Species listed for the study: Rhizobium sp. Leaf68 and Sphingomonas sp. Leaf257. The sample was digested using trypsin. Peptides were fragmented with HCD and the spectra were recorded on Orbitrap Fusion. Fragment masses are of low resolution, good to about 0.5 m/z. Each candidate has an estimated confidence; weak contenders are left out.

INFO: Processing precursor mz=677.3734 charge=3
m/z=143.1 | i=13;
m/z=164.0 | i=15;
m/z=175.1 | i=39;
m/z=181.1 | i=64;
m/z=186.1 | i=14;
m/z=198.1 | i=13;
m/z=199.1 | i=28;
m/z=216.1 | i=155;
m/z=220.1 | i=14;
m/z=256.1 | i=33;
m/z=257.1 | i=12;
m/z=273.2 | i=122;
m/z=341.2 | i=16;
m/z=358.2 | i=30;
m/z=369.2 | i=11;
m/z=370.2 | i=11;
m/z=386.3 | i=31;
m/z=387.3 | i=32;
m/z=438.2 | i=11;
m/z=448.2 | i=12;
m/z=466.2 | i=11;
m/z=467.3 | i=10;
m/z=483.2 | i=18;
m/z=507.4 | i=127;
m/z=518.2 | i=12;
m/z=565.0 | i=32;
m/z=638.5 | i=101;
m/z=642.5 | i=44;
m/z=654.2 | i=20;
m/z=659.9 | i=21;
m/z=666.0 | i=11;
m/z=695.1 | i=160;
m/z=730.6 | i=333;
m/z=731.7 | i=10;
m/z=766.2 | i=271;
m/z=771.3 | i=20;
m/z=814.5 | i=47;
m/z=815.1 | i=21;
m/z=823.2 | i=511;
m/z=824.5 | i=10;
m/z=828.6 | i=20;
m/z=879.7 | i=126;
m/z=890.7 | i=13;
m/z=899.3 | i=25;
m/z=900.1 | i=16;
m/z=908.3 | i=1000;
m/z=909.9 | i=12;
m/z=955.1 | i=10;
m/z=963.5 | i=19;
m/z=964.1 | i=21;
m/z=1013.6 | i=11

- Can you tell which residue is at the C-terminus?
  Arginine (R)

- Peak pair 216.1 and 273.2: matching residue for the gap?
  Gap of 57.1 observed, consistent with residue mass 57.0 for glycine (G).

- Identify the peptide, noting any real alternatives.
  1. SQGLNAALFDIERVEVLR, probability 0.99

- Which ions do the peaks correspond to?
  175.1: y1
199.1: b2-17
216.1: b2
256.1: b3-17
273.2: b3
358.2: a4
387.3: y3
507.4: y8(2+)
565.0: y9(2+)
638.5: y10(2+)
642.5: b7
695.1: y11(2+)
730.6: y12(2+)
766.2: y13(2+)
823.2: y14(2+)
879.7: y15(2+)
908.3: y16(2+)

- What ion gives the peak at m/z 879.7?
  The m/z 879.7 peak is y15(2+), meaning the last 15 residues (LNAALFDIERVEVLR), charge 2+.

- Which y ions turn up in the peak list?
  y1, y3, y8, y9, y10, y11, y12, y13, y14, y15 and y16.

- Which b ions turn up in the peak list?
  b2, b3 and b7.

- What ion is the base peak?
  m/z 908.3 = y16(2+); the last 16 residues (GLNAALFDIERVEVLR), charge 2+.